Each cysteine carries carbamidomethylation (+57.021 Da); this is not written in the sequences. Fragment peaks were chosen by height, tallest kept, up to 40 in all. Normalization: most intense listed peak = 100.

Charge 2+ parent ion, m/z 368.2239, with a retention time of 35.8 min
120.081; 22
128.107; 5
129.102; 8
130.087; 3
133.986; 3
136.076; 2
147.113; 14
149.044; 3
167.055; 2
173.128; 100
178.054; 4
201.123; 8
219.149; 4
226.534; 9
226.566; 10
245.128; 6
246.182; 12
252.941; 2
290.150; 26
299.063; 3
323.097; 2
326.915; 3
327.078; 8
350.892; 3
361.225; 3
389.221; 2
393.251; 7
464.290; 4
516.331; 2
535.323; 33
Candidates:
1) SIAAFVK [firm, 98%]
Modified residues: none; Formula: C35H58N8O9; Mass error: +0.8 ppm; Matched intensity: 76%; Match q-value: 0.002; Precursor neutral mass: 734.433 Da; Order not fixed by the main ion series: S1-I2
Matched peaks:
120.081; 22 = Imm-F
128.107; 5 = ?
129.102; 8 = y1-H2O
130.087; 3 = y1-NH3
133.986; 3 = ?
136.076; 2 = ?
147.113; 14 = y1
149.044; 3 = ?
167.055; 2 = ?
173.128; 100 = a2
178.054; 4 = ?
201.123; 8 = b2
219.149; 4 = ?
226.534; 9 = ?
226.566; 10 = ?
245.128; 6 = ?
246.182; 12 = y2
252.941; 2 = ?
290.150; 26 = int AAF
299.063; 3 = ?
323.097; 2 = ?
326.915; 3 = ?
327.078; 8 = ?
350.892; 3 = ?
361.225; 3 = ?
389.221; 2 = int AAFV
393.251; 7 = y3
464.290; 4 = y4
516.331; 2 = ?
535.323; 33 = y5

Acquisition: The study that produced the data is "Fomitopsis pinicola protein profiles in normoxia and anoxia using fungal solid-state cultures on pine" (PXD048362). Species: Fomitopsis pinicola. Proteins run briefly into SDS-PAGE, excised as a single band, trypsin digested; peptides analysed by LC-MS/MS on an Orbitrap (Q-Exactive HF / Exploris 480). The digesting enzyme was trypsin. Data were collected on Orbitrap Exploris 480.